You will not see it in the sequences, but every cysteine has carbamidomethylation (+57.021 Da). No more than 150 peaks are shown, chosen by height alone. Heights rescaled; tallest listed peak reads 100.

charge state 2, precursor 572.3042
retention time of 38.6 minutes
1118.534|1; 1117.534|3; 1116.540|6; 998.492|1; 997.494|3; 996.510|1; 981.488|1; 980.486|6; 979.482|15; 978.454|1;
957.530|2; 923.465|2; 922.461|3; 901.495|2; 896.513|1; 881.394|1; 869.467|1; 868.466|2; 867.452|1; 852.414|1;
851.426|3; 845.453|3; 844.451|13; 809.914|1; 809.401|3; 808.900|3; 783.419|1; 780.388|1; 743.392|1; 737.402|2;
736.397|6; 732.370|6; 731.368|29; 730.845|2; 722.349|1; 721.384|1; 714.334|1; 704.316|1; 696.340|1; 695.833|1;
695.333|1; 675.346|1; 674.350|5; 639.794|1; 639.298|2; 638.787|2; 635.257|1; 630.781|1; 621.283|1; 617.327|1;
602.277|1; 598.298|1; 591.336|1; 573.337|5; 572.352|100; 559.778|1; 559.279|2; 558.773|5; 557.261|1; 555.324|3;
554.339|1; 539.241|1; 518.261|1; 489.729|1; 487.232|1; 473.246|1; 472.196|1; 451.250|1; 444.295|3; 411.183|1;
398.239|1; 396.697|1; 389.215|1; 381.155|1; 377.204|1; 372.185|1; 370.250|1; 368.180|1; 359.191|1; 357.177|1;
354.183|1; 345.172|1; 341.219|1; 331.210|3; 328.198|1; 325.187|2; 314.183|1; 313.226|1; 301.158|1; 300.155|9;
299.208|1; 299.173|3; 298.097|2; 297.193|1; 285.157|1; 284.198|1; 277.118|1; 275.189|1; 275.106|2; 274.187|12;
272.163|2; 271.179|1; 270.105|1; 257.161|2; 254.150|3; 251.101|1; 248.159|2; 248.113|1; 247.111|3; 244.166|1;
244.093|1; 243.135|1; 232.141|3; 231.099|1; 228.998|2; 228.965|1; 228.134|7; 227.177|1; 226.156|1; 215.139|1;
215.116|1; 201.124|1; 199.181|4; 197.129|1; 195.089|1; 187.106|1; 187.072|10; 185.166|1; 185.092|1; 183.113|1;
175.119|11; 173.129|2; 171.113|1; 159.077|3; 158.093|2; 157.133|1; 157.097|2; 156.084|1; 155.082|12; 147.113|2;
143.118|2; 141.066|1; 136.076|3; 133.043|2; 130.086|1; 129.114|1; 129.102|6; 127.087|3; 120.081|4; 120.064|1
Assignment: GEIIGGVEDVR
ID confidence: firm
Modified residues: none
Chemical formula: C48H82N14O18
Theoretical neutral mass: 1142.5932 Da
Precursor error: +0.6 ppm
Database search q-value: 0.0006
Neutral mass: 1142.594 Da
Residues the ladder does not order: G1-E2
Marked peaks: 731.368 is y(7); 844.451 is y(8); 274.187 is y(2); 175.119 is y(1); 187.072 is b(2); 300.155 is b(3); 228.134 is int IGG; 732.370 is y(7) isotope; 674.350 is y(6); 845.453 is y(8) isotope; 159.077 is a(2); 158.093 is y(1)-NH3; 257.161 is y(2)-NH3; 272.163 is a(3); 957.530 is y(9); 389.215 is y(3); 518.261 is y(4); 301.158 is b(3) isotope; 341.219 is int IIGG; 275.189 is y(2) isotope; 852.414 is b(9)-H2O; 129.114 is immonium R; 617.327 is y(5); 284.198 is int IIG; 372.185 is y(3)-NH3

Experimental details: Recorded for this sample: organism: Metallosphaera javensis; material: whole cells; treatment: none (host monoculture). The protease used was trypsin. Acquired on Orbitrap Exploris 480 with HCD.